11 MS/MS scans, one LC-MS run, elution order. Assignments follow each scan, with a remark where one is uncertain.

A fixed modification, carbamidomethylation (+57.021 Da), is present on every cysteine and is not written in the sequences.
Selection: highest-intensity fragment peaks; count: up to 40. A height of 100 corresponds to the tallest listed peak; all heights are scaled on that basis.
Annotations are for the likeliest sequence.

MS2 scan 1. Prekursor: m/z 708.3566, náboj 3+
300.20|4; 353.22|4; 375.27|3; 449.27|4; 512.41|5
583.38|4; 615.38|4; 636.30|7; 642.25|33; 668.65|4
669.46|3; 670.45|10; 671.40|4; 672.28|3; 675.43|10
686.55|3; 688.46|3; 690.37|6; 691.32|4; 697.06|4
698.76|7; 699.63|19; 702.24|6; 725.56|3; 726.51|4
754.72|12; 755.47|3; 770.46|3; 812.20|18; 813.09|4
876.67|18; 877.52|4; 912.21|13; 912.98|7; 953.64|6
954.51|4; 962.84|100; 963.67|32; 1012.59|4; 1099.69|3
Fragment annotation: 375.27 y_3 +LSR, 512.41 y_4 +H, 583.38 y_5 +A, 670.45 y_6 +S, 449.27 y_8²⁺ +NL, 1012.59 y_9 +D, 675.43 y_12²⁺ +SHI, 754.72 y_14²⁺ +GT, 812.20 y_15²⁺ +D, 876.67 y_16²⁺ +E, 912.21 y_17²⁺ +A, 962.84 y_18²⁺ +T, 642.25 y_18³⁺, 300.20 b_3 +VVT, 615.38 b_6 +AED, 770.46 b_15²⁺, 353.22 b_4-H2O, 755.47 b_8-H2O, 671.40 y_6 13C
Possible identities:
#1 VVTAEDGTSHIDNLSAHLSR with an M+1 precursor	0.98
Residues whose order the peaks leave open: G7-T8, S9-I11, N13-L14, L18-R20

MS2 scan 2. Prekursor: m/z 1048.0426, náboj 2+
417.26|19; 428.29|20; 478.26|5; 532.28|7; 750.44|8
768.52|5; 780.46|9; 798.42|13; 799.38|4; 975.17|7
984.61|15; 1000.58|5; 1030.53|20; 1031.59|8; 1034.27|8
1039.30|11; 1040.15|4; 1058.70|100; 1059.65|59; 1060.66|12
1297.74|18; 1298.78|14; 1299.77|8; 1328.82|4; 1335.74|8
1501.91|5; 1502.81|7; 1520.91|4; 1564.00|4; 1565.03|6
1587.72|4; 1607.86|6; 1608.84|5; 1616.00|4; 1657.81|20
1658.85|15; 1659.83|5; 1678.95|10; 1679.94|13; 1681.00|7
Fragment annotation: 417.26 y_3 +NRK, 532.28 y_4 +N[+0.9840], 768.52 y_6 +HV, 1000.58 y_8 +TM, 1297.74 y_11 +PTV, 1501.91 y_13 +GF, 798.42 b_7, 1564.00 b_14, 1678.95 b_15 +N[+0.9840], 975.17 b_17²⁺ +NR, 750.44 y_6-H2O, 780.46 b_7-H2O, 1039.30 precursor-H2O²⁺, 799.38 b_7 13C, 1298.78 y_11 13C, 1679.94 b_15 13C
Possible identities:
#1 LHTELGFPTVTMHVN[+0.9840]NRK	0.85
#2 other	0.15
Mass error: +1.2 ppm
Residues whose order the peaks leave open: L1-L5, G6-F7, P8-V10, T11-M12, H13-V14, N16-R17

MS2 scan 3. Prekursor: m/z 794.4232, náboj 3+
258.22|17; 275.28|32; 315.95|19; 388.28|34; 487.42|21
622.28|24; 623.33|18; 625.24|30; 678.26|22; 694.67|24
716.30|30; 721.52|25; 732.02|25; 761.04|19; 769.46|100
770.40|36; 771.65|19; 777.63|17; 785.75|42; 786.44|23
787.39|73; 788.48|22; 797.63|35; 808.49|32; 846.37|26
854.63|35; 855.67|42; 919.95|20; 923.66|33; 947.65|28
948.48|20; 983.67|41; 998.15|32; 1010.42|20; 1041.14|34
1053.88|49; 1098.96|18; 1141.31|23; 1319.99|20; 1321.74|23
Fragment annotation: 275.28 y_2 +QK, 388.28 y_3 +L, 487.42 y_4 +V, 721.52 y_6 +AY, 808.49 y_7 +S, 716.30 y_12²⁺, 797.63 y_13²⁺ +Y, 983.67 y_16²⁺ +EKD, 1041.14 y_17²⁺ +D, 694.67 y_17³⁺, 1141.31 y_19²⁺ +SI, 787.39 b_7, 947.65 b_16²⁺, 1053.88 b_18²⁺ +VL, 258.22 y_2-NH3, 769.46 b_7-H2O, 770.40 b_7-H2O 13C, 788.48 b_7 13C
Possible identities:
#1 VSIDEKDYRPQQISAYVLQK with an M+1 precursor	0.98
Source protein: Chaperone protein DnaK (dnaK, U1FCX6)
Taxon: Cutibacterium granulosum
Residues whose order the peaks leave open: S2-I3, E5-D7, R9-I13, A15-Y16, Q19-K20

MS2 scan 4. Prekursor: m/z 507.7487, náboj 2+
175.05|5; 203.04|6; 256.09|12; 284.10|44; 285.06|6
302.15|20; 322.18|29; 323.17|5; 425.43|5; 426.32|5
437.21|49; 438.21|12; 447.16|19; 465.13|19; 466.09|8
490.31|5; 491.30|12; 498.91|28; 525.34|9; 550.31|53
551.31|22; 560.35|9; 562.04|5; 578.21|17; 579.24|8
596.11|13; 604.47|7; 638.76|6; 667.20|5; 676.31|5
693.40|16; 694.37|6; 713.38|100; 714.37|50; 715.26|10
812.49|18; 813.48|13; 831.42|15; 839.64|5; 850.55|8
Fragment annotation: 322.18 y_2 +FR, 437.21 y_3 +D, 550.31 y_4 +L, 713.38 y_5 +Y, 812.49 y_6 +V, 203.04 b_2 +N[+0.9840]S, 302.15 b_3 +V, 465.13 b_4 +Y, 578.21 b_5 +L, 693.40 b_6 +D, 284.10 b_3-H2O, 447.16 b_4-H2O, 560.35 b_5-H2O, 676.31 b_6-NH3, 498.91 precursor-H2O²⁺, 438.21 y_3 13C, 551.31 y_4 13C, 579.24 b_5 13C, 694.37 b_6 13C, 714.37 y_5 13C
Possible identities:
#1 N[+0.9840]SVYLDFR	0.98
Mass error: +1.0 ppm
Source protein: Succinate dehydrogenase (sdhA, A0A9X5LTU8)
Taxon: Cutibacterium granulosum
Residues whose order the peaks leave open: N1-S2, F7-R8

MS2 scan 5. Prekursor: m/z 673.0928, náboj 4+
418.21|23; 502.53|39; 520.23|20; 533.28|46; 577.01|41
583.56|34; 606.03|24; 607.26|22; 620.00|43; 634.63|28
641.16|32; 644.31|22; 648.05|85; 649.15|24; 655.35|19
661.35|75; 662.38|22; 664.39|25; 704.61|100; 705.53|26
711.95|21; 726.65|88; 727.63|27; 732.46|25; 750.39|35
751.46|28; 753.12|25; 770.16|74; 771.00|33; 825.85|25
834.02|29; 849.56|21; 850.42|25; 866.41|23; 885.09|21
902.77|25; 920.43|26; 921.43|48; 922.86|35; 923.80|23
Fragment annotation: 418.21 y_4, 533.28 y_5 +N[+0.9840], 661.35 y_6 +Q, 732.46 y_7 +A, 520.23 y_10²⁺ +GHI, 577.01 y_11²⁺ +L, 726.65 y_14²⁺ +IAD, 866.41 b_9, 620.00 b_13²⁺, 711.95 b_15²⁺ +IA, 825.85 b_17²⁺ +DL, 922.86 b_19²⁺ +GH, 644.31 y_6-NH3, 662.38 y_6 13C
Possible identities:
#1 AGAHAMIDVSDGLIADLGHIAQN[+0.9840]SGVR	0.85
#2 other	0.15
Mass error: +4.9 ppm
Source protein: Thiamine-monophosphate kinase (thiL, U1GI31)
Taxon: Cutibacterium granulosum
Residues whose order the peaks leave open: A1-V9, S10-L13, I14-A15, G18-H19, S24-R27

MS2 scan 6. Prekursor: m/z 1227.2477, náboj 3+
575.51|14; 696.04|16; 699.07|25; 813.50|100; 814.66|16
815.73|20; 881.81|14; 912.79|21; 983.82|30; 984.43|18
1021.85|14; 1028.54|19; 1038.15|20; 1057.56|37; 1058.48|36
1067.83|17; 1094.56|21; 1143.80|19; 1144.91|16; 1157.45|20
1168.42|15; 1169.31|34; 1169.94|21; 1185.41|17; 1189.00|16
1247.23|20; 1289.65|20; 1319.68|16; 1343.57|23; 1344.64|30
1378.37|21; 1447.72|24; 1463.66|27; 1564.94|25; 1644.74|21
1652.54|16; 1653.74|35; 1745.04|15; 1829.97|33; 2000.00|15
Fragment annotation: 813.50 y_8, 1057.56 y_10 +MI, 696.04 y_13²⁺ +YGI, 1447.72 y_14 +G, 1067.83 y_20²⁺, 1168.42 y_23²⁺ +SGG, 1343.57 b_13, 1829.97 b_18, 814.66 y_8 13C
Possible identities:
#1 LAAHGVSYLDCGVSGGVWGETN[+0.9840]GYGIMIGGPQEAVR with an M+1 precursor	0.85
#2 other	0.15
Residues whose order the peaks leave open: L1-V13, S14-G16, V17-W18, G19-N22, Y24-I26, M27-I28, G29-R36

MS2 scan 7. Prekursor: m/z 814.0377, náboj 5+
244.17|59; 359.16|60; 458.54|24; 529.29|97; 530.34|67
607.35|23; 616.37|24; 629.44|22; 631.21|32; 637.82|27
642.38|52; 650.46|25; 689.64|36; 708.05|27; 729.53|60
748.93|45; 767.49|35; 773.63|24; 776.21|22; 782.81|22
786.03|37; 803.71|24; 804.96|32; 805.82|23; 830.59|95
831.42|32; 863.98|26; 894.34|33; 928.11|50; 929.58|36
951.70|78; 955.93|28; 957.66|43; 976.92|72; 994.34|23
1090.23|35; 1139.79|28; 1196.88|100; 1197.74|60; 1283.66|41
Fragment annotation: 244.17 y_2 +PK, 359.16 y_3 +D, 529.29 y_5 +GI, 642.38 y_6 +L, 729.53 y_7 +S, 830.59 y_8 +T, 929.58 y_9 +V, 1139.79 y_11 +PL, 1196.88 y_12 +G, 957.66 b_27³⁺, 976.92 b_28³⁺ +G, 1090.23 y_31³⁺ or y_21-H2O²⁺, 831.42 y_8 13C, 1197.74 y_12 13C
Possible identities:
#1 HALAHGN[+0.9840]PSVEPSHLLHALFTIPDNTVGPLVTSLGIDPK	0.40
#2 HALAHGNPSVEPSHLLHALFTIPDNTVGPLVTSLGIDPK with an M+1 precursor	0.35
#3 HALAHGNPSVEPSHLLHALFTIPDN[+0.9840]TVGPLVTSLGIDPK	0.10
Deamidation and a 13C precursor both add about 1 Da.
Source protein: Chaperone protein ClpB (clpB, U1FBN0)
Taxon: Cutibacterium granulosum

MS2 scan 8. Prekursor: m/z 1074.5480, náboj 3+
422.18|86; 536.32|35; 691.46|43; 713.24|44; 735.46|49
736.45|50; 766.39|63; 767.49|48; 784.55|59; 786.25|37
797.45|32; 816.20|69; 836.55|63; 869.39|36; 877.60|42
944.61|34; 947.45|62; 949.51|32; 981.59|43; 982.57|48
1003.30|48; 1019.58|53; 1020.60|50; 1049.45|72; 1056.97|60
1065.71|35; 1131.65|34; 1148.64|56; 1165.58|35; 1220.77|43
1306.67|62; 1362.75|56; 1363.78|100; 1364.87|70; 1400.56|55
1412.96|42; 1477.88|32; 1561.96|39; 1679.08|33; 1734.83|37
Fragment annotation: 422.18 y_3 +FQK, 877.60 y_7, 1220.77 y_10 +DDL, 1477.88 y_12 +EQ, 816.20 b_15²⁺, 1400.56 b_25²⁺
Possible identities:
#1 AQLILDKAAEDGEFEIEQDDLTQLLFQK with an M+1 precursor	0.50
#2 AQ[+0.9840]LILDKAAEDGEFEIEQDDLTQLLFQK	0.05
#3 other	0.45
Deamidation and a 13C precursor both add about 1 Da.

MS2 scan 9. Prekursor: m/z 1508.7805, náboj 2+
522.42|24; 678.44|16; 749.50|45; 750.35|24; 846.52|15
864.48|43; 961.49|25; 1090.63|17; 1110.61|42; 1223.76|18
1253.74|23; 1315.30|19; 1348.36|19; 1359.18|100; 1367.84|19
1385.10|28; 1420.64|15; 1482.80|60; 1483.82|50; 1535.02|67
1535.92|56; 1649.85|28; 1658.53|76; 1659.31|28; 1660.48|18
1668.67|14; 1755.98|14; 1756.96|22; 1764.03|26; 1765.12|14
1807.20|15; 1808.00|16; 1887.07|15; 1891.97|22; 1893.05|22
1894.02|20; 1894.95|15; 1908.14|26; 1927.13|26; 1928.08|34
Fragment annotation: 678.44 y_6, 749.50 y_7 +A, 1110.61 y_10 +FVN[+0.9840], 1223.76 y_11 +L, 1535.02 y_14 +PTL, 1649.85 y_15 +D, 1764.03 y_16 +N, 1927.13 y_17 +Y, 522.42 b_5, 1090.63 b_11, 1253.74 b_12 +Y, 1367.84 b_13 +N, 1482.80 b_14 +D, 846.52 b_9-H2O or y_8-H2O, 864.48 y_8 or b_9, 750.35 y_7 13C, 1483.82 b_14 13C, 1535.92 y_14 13C, 1765.12 y_16 13C, 1928.08 y_17 13C
Possible identities:
#1 GHDVIPSASLLYNDPTLLFVN[+0.9840]AGMVPFK	0.85
#2 other	0.15
Mass error: +1.6 ppm
Source protein: Alanine--tRNA ligase (alaS, U1F2J0)
Taxon: Cutibacterium granulosum
Residues whose order the peaks leave open: G1-I5, P6-L11, P15-L17, F19-N21, G23-K28

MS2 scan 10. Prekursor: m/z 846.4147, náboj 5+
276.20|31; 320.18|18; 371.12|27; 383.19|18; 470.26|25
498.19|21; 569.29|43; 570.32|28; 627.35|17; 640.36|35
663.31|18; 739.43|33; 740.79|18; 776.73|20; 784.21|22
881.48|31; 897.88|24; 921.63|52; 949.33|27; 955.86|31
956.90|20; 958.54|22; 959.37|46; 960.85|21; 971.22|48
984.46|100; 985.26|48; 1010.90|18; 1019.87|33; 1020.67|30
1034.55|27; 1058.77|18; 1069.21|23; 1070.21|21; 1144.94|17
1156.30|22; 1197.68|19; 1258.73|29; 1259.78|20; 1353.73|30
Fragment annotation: 569.29 y_4, 640.36 y_5 +A, 739.43 y_6 +V, 897.88 y_23³⁺, 1058.77 y_28³⁺, 1156.30 y_30³⁺ +EY, 276.20 b_3 +FGA, 663.31 b_8, 1353.73 b_14
Possible identities:
#1 FGAASGDGVEYLDAIATLNDEERHDVTAWLSAIVAEQHR with an M+1 precursor	0.75
#2 FGAASGDGVEYLDAIATLN[+0.9840]DEERHDVTAWLSAIVAEQHR	0.10
Deamidation and a 13C precursor both add about 1 Da.
Source protein: UDP-N-acetylglucosamine pyrophosphorylase (L860_05070, A0A9X5LTN2)
Taxon: Cutibacterium granulosum

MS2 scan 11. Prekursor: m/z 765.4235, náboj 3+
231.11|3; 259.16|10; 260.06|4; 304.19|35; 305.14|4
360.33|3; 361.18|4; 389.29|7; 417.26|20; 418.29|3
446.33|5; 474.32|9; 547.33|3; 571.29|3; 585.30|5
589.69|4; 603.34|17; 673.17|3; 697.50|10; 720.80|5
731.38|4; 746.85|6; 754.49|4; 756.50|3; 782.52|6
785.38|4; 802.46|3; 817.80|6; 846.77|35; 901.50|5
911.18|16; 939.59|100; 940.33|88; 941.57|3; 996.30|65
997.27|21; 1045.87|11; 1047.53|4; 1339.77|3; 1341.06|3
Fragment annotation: 746.85 y_13²⁺, 782.52 y_14²⁺ +A, 846.77 y_16²⁺ +GA, 911.18 y_17²⁺ +E, 939.59 y_18²⁺ +G, 996.30 y_19²⁺ +L, 1045.87 y_20²⁺ +V, 697.50 y_20³⁺, 304.19 b_3 +GFV, 417.26 b_4 +L, 474.32 b_5 +G, 603.34 b_6 +E, 731.38 b_8 +GA, 802.46 b_9 +A, 585.30 b_6-H2O, 389.29 a_4, 446.33 a_5, 418.29 b_4 13C
Possible identities:
#1 GFVLGEGAAILVLETLEHAQAR	0.90
Mass error: +2.5 ppm
Residues whose order the peaks leave open: G1-F2, G7-A8, I10-R22

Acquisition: Species: Cutibacterium granulosum DSM 20700. The proteins had been digested by trypsin. The fragmentation method was CID, and the measurements were made on Orbitrap Fusion Lumos. Fragment m/z values are accurate only to about 0.5.